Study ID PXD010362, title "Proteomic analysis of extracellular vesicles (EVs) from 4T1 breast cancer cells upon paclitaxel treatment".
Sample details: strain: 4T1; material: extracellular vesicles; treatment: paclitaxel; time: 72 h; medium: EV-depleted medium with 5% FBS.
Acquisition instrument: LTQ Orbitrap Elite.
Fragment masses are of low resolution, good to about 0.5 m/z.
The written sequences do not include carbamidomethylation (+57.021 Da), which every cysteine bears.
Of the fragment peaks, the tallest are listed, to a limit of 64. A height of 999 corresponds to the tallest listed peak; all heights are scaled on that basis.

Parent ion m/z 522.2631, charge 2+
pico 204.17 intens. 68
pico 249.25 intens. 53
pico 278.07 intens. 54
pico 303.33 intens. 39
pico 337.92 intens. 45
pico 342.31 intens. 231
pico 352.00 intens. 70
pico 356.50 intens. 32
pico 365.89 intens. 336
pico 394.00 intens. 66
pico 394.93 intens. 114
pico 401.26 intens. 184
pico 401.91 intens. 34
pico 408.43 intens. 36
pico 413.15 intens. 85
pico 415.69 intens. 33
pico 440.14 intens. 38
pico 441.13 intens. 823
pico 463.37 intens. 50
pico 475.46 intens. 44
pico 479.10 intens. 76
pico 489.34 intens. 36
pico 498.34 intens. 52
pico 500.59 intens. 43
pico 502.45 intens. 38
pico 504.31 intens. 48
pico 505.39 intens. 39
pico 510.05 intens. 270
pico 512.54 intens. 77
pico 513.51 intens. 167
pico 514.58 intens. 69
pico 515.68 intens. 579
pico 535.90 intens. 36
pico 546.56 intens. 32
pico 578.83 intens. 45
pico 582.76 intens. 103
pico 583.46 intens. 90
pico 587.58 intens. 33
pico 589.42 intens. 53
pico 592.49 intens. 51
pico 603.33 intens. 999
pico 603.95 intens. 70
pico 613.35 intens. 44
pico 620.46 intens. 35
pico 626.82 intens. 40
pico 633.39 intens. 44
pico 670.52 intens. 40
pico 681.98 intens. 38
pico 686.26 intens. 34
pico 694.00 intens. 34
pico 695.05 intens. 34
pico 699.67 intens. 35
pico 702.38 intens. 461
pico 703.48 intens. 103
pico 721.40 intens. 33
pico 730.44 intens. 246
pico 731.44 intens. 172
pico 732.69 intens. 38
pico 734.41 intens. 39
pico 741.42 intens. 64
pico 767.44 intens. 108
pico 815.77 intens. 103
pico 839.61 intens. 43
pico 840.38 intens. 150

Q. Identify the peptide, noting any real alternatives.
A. [-17.0265]-CVVVGDGAVGK
Conf.: 0.99

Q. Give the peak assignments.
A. [(204.17, "y2"), (303.33, "y3"), (342.31, "b3"), (401.26, "y9^2+"), (413.15, "a4"), (441.13, "b4"), (498.34, "b5"), (513.51, "p-H2O^2+"), (603.33, "y7"), (613.35, "b6"), (702.38, "y8"), (703.48, "y8 M+1"), (741.42, "b8"), (840.38, "b9")]